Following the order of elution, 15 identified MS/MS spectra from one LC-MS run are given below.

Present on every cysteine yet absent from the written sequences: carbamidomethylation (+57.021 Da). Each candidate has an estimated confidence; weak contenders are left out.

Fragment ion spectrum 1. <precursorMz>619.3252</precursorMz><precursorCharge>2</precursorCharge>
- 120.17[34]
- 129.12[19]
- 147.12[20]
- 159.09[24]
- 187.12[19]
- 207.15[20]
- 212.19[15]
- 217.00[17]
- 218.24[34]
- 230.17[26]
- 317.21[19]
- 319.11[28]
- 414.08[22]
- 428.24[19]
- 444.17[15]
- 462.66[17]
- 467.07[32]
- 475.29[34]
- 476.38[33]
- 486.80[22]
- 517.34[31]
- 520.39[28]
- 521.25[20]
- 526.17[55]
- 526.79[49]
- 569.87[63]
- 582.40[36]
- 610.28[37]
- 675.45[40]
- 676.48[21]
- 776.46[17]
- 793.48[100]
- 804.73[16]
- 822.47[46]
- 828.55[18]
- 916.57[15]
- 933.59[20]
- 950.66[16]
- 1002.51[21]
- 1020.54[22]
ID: VSTQFAEKEAK, probability 0.99
Error: +0.7 ppm
Order not shown by the fragments: A6-E7, K8-E9
Fragment assignments: y10++ at 569.87, y9++ at 526.17, y7 at 822.47, y6 at 675.45, precursor-H2O++ at 610.28, F immonium at 120.17, y4 at 475.29, y2 at 218.24, a2 at 159.09, b9 at 1020.54, y6 iso1 at 676.48, b9-H2O at 1002.51, y1 at 147.12, y8-NH3 at 933.59, y1-H2O at 129.12, b2 at 187.12, y8 at 950.66

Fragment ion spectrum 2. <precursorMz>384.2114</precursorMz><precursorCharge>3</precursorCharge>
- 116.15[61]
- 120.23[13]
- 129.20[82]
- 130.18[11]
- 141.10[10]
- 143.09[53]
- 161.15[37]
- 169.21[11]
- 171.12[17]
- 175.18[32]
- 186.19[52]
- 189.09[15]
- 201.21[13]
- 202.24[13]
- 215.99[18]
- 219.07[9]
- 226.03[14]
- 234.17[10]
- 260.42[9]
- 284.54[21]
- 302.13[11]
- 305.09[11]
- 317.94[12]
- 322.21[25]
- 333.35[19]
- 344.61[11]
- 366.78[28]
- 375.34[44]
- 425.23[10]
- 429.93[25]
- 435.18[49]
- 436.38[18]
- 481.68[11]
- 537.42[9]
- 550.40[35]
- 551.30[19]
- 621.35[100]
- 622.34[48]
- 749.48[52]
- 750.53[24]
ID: STNVKADLFR, probability 0.99
Error: -1.6 ppm
Order not shown by the fragments: S1-T2
Fragment assignments: y5 at 621.35, y6 at 749.48, y3 at 435.18, y5 iso1 at 622.34, y6++ at 375.34, a2 at 161.15, y4 at 550.40, y1 at 175.18, y2 at 322.21, y6 iso1 at 750.53, y3 iso1 at 436.38, b2-H2O at 171.12, b2 at 189.09, F immonium at 120.23, y8++ at 481.68, y7++ at 425.23

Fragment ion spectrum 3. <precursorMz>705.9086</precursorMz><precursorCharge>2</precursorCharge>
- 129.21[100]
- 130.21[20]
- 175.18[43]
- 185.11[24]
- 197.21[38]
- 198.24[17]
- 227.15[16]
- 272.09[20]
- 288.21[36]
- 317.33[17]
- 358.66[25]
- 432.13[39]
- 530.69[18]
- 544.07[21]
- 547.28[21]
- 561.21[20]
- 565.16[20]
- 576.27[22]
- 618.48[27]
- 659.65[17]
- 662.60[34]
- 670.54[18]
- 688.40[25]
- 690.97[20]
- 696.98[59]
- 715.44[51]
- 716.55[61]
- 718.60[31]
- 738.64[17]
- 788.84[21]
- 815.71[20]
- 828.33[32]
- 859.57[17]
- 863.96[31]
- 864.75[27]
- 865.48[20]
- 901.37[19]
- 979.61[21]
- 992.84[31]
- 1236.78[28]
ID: LILSRPAVEAGER, probability 0.90
Error: +2.5 ppm
Order not shown by the fragments: L3-R5, P6-V8, A10-E12
Fragment assignments: precursor-H2O++ at 696.98, y1 at 175.18, y4 at 432.13, y8 at 828.33, b12 at 1236.78, b9 at 979.61, y5 at 561.21, b2 at 227.15

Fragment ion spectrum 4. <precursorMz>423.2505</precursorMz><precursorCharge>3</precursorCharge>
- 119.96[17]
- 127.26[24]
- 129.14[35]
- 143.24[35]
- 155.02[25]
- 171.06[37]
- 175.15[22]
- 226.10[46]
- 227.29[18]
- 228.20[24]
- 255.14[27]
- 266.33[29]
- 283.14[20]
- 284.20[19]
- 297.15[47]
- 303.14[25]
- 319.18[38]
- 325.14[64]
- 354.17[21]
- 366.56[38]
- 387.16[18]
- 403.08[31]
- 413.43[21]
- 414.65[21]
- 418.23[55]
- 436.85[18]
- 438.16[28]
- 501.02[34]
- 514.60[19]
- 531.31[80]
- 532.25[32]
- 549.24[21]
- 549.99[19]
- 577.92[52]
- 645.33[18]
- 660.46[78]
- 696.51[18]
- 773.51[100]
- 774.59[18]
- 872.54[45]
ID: LGPGAVLELDRK, probability 0.99
Error: +0.1 ppm
Order not shown by the fragments: R11-K12
Fragment assignments: y6 at 773.51, y4 at 531.31, y5 at 660.46, b4 at 325.14, y3 at 418.23, y11++ at 577.92, y7 at 872.54, y10+++ at 366.56, b2 at 171.06, a2 at 143.24, y1-H2O at 129.14, y9++ at 501.02, y4 iso1 at 532.25, y4++ at 266.33, y2 at 303.14, y10++ at 549.24, y7++ at 436.85, y6 iso1 at 774.59, y6++ at 387.16

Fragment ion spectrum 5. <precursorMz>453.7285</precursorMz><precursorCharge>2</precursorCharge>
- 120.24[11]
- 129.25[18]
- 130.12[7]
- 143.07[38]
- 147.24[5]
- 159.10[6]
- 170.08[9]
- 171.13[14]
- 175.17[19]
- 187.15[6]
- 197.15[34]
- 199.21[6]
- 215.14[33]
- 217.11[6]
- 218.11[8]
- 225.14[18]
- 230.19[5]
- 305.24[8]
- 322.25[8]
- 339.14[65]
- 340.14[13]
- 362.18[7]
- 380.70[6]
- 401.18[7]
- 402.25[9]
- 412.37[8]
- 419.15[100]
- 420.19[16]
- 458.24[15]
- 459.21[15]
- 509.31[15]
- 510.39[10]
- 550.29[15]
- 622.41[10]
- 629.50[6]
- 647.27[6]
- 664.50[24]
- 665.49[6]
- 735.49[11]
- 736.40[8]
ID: ELNMPFR, probability 0.99
Error: -0.5 ppm
Order not shown by the fragments: E1-L2
Fragment assignments: y3 at 419.15, b3-H2O at 339.14, a2 at 215.14, y5 at 664.50, y1 at 175.17, b2-H2O at 225.14, y3 iso1 at 420.19, y4 at 550.29, F immonium at 120.24, y3-NH3 at 402.25, y2 at 322.25, y2-NH3 at 305.24, y3-H2O at 401.18, y5 iso1 at 665.49, y5-NH3 at 647.27

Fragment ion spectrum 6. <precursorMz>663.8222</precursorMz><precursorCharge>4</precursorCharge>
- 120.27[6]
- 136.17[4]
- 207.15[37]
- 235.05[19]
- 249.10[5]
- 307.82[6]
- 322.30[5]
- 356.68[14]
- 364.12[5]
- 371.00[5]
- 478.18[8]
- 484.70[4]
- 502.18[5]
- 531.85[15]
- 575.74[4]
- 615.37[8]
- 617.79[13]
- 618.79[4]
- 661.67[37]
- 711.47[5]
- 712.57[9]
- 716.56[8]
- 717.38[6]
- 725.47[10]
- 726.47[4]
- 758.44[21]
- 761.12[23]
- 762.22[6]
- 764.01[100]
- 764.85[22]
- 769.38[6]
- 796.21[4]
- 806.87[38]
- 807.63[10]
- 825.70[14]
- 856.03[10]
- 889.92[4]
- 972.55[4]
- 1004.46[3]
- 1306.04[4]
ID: SFEPREEGAEAQSGDRVTIDFVGR, probability 0.99
Error: +0.8 ppm
Order not shown by the fragments: P4-E7, G8-A9, G14-D15, R16-D20, F21-R24
Fragment assignments: y21+++ at 764.01, y22+++ at 806.87, a2 at 207.15, y12++ at 661.67, y14++ at 761.12, b2 at 235.05, y9++ at 531.85, y15++ at 825.70, y11++ at 617.79, y13++ at 725.47, y23+++ at 856.03, y4 at 478.18, y13-H2O++ at 716.56, F immonium at 120.27, b3 at 364.12, b15++ at 796.21, y17++ at 889.92

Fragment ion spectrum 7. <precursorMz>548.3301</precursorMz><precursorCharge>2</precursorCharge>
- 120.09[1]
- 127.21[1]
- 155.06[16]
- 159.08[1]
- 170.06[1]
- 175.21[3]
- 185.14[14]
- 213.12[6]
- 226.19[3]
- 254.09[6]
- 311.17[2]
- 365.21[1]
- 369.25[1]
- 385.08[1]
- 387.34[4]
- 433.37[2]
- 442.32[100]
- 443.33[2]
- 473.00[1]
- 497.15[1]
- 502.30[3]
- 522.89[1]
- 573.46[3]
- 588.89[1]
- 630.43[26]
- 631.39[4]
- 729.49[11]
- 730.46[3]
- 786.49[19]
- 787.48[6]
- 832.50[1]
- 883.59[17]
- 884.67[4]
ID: LVPGVGADIVR, probability 0.99
Error: +0.8 ppm
Order not shown by the fragments: L1-V2, I9-V10
Fragment assignments: y9++ at 442.32, y6 at 630.43, y8 at 786.49, y9 at 883.59, a2 at 185.14, y7 at 729.49, b2 at 213.12, y8 iso1 at 787.48, y3 at 387.34, y9 iso1 at 884.67, y6 iso1 at 631.39, y4 at 502.30, y5 at 573.46, y1 at 175.21, y7 iso1 at 730.46, y9-H2O++ at 433.37

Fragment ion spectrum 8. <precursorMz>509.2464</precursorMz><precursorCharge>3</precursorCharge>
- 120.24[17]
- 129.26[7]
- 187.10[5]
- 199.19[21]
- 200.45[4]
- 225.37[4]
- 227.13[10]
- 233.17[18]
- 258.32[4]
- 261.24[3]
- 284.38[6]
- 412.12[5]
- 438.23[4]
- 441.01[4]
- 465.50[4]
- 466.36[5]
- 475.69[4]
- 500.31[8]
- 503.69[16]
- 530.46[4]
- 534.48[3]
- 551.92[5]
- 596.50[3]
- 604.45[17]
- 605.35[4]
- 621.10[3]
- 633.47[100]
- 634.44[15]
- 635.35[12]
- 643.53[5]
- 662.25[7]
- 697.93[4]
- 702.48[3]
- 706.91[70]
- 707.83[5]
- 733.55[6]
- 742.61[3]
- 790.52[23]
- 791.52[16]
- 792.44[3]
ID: IFGSDRMDGMLQR, probability 0.90
Error: -0.2 ppm
Order not shown by the fragments: G3-D8, G9-R13
Fragment assignments: y11++ at 633.47, y12++ at 706.91, a2 at 233.17, F immonium at 120.24, y5 at 604.45, y5 iso1 at 605.35, b2 at 261.24

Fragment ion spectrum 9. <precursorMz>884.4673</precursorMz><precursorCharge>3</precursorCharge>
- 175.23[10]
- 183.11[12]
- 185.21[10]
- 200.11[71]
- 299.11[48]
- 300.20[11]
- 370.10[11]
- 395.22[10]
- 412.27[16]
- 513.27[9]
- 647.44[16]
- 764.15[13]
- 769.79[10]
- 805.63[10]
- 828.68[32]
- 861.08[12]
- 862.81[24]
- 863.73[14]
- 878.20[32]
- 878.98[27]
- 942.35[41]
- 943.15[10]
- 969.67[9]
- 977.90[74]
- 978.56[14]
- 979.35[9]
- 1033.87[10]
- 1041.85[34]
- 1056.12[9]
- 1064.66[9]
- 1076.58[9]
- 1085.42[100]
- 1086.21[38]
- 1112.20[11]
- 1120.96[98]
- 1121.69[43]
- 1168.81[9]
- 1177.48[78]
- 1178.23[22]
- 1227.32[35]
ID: AQVIASQAQVQANEVALNGVREEAR, probability 0.90
Error: +0.5 ppm
Order not shown by the fragments: Q11-V15, A16-A24
Fragment assignments: y20++ at 1085.42, y21++ at 1120.96, y22++ at 1177.48, y18++ at 977.90, b2 at 200.11, b3 at 299.11, y17++ at 942.35, y19++ at 1041.85, y16++ at 878.20, y15++ at 828.68, b4 at 412.27, b10-H2O at 978.56, b2-NH3 at 183.11, y24+++ at 861.08, y1 at 175.23, b15++ at 769.79, b4-NH3 at 395.22

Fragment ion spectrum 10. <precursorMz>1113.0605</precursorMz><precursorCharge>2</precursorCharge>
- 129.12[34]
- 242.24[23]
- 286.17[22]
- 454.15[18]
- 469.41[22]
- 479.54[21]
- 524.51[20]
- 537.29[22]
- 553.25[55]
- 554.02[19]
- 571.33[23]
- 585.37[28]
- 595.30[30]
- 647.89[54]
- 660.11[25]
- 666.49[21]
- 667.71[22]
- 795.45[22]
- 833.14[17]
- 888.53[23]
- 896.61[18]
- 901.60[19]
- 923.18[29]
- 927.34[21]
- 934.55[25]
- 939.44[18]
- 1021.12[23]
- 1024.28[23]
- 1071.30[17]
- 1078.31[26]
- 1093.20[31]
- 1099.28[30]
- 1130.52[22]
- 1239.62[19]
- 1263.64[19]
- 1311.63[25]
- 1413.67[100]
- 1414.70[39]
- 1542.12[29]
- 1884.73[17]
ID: ALGVTEIKPVSGEWYDFDAK, probability 0.90
Error: +0.6 ppm
Order not shown by the fragments: A1-L2, V4-E6, I7-K8, P9-S11, G12-Y15, D16-K20
Fragment assignments: y12 at 1413.67, b6-H2O at 553.25, y12 iso1 at 1414.70, y1-H2O at 129.12, y5 at 595.30, y18++ at 1021.12, b3 at 242.24, b6 at 571.33, y9 at 1130.52, b8-NH3 at 795.45, y7-NH3 at 927.34, b7-H2O at 666.49, b13-H2O at 1263.64

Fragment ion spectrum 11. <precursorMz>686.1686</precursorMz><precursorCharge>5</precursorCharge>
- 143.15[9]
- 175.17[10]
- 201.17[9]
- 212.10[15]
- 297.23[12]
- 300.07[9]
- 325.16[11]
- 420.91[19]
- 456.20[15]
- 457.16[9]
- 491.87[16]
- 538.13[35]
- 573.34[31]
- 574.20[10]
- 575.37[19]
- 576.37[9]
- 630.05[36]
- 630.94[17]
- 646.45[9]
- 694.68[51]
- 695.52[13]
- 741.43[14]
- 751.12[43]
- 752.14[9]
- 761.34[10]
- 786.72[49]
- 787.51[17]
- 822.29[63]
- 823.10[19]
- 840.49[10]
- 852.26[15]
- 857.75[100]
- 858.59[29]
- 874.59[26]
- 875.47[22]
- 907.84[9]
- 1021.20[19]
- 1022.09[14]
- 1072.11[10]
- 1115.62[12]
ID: DLAKFEGIPGGISTGGNVAAALELAGRPEFQGKR, probability 0.90
Error: +0.3 ppm
Order not shown by the fragments: D1-A3, K4-F5, E6-G7, P9-T14, G15-A19, A21-L22, G26-K33
Fragment assignments: b18++ or y16++ at 857.75, y15++ at 822.29, y12++ at 694.68, y14++ at 786.72, b16++ or y13++ at 751.12, y11++ at 630.05, y9++ at 538.13, y10++ at 573.34, b8 at 874.59, y20++ at 1021.20, b5 at 575.37, y1 at 175.17, b7 at 761.34, a2 at 201.17, b3 at 300.07, b5 iso1 at 576.37

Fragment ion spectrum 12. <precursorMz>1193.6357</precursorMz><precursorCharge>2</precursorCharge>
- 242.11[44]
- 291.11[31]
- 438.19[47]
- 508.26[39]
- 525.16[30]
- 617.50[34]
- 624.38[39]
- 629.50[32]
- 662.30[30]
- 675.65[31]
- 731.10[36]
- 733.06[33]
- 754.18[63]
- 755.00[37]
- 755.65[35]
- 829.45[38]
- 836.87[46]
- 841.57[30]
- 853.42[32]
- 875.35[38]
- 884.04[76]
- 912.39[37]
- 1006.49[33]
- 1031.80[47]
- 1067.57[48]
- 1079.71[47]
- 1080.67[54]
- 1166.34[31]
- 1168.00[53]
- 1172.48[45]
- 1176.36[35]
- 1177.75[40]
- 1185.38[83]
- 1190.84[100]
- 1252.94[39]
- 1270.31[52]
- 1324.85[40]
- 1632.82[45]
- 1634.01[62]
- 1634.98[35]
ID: LVLKDGQPIVEDGEVVAWFSGK, probability 0.90
Error: -0.5 ppm
Order not shown by the fragments: L1-Q7, P8-V10, E11-D12, G13-A17, S20-K22
Fragment assignments: y10 at 1079.71, y4 at 438.19, y15 at 1632.82, y5 at 624.38, y3 at 291.11, y12++ at 662.30

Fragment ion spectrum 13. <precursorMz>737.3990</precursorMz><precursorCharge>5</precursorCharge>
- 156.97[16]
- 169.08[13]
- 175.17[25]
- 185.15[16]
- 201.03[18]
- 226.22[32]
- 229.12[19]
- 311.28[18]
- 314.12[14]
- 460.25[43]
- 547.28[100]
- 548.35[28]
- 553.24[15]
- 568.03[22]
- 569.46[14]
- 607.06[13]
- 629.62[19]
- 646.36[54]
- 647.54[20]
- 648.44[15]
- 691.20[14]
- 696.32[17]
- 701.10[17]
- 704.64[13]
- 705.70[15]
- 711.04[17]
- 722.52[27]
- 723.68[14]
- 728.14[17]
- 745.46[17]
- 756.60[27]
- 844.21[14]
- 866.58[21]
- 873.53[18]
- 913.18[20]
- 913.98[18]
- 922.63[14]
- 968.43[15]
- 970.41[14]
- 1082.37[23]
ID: LSLGYSHDIEYEIPAGITIVTPKPTEIVVSGIDR, probability 0.90
Error: +2.2 ppm
Order not shown by the fragments: L1-S2, G4-S6, H7-I13, P14-I17, T18-V20, T21-I27, G31-D33
Fragment assignments: y5 at 547.28, y6 at 646.36, y4 at 460.25, y5 iso1 at 548.35, y14++ at 756.60, y1 at 175.17, y21++ at 1082.37, y6 iso1 at 647.54, y17++ at 913.18, b16++ or b8 at 873.53, b6++ at 311.28, b2 at 201.03, y7 at 745.46, b9-H2O at 968.43, b3 at 314.12

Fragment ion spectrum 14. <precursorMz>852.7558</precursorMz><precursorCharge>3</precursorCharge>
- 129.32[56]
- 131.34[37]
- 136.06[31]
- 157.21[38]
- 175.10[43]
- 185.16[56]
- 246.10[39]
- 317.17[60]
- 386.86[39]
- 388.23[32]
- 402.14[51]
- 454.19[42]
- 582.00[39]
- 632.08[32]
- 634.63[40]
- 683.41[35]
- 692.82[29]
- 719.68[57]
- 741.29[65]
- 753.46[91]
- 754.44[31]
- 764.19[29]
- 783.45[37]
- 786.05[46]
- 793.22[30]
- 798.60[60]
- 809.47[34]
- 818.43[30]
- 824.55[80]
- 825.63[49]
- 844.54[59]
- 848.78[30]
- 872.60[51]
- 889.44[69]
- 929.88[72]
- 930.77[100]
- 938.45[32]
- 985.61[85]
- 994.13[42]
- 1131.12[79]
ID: LALCLQDFAGSADADALAALDHAAR, probability 0.90
Error: +0.7 ppm
Order not shown by the fragments: L1-A2, L3-Q6, D7-F8, A9-L17, A19-D21
Fragment assignments: y7 at 753.46, b20-H2O++ at 985.61, y8 at 824.55, y19++ at 929.88, y17++ at 798.60, y3 at 317.17, b2 at 185.16, y8 iso1 at 825.63, y1 at 175.10, y4 at 454.19, y2 at 246.10, a2 at 157.21, y7 iso1 at 754.44

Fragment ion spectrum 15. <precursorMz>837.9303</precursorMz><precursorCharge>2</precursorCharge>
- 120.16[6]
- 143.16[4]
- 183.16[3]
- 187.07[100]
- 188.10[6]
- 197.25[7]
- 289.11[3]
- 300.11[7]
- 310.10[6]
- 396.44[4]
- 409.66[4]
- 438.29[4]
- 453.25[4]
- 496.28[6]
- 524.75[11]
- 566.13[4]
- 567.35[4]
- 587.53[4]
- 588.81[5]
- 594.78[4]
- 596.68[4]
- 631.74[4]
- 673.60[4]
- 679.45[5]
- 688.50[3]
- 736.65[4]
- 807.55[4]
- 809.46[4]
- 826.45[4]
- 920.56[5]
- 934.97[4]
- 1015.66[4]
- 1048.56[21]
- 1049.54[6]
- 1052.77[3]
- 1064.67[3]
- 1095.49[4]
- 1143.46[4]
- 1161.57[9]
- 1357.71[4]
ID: LAFGCADGQAGLLTLPA, probability 0.90
Error: +0.8 ppm
Order not shown by the fragments: L1-Q9, A10-G11, L13-T14, P16-A17
Fragment assignments: y2 at 187.07, b11 at 1048.56, b12 at 1161.57, y3 at 300.11, F immonium at 120.16, b11 iso1 at 1049.54, y5-H2O at 496.28, b9 at 920.56, b12-H2O at 1143.46, b14-H2O at 1357.71

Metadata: The sample was sourced from Methylorubrum extorquens PA1. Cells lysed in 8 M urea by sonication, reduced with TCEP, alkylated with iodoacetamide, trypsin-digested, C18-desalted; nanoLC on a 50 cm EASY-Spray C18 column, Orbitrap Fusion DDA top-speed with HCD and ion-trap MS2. Protein digestion was performed with trypsin. These are HCD spectra acquired on Orbitrap Fusion. Fragment tolerance: 0.5 m/z.